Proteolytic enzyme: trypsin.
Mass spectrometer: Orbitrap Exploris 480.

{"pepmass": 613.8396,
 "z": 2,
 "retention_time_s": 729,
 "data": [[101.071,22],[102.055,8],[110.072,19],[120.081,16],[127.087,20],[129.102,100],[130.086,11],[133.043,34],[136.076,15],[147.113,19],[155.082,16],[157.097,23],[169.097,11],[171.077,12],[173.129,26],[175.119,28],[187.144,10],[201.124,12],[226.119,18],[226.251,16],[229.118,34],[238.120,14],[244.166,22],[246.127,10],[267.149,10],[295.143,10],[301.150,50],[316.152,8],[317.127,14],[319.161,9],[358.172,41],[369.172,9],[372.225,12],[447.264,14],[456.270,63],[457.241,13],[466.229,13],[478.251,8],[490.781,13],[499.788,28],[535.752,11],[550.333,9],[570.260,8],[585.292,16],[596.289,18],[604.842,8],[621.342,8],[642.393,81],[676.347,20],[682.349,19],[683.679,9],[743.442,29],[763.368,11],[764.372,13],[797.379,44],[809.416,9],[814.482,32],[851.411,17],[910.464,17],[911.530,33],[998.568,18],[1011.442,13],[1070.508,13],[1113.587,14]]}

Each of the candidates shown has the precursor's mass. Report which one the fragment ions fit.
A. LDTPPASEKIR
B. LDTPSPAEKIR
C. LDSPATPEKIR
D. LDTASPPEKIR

C

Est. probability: 99%
Annotated peaks: 175.119 is y1, 642.393 is y5, 743.442 is y6, 372.225 is y6^2, 814.482 is y7, 911.530 is y8, 456.270 is y8^2, 998.568 is y9, 499.788 is y9^2, 1113.587 is y10, 229.118 is b2, 316.152 is b3, 585.292 is b6, 682.349 is b7, 447.264 is y8-H2O^2, 490.781 is y9-H2O^2, 466.229 is b5-H2O, 201.124 is a2, 604.842 is precursor-H2O^2, 102.055 is immonium E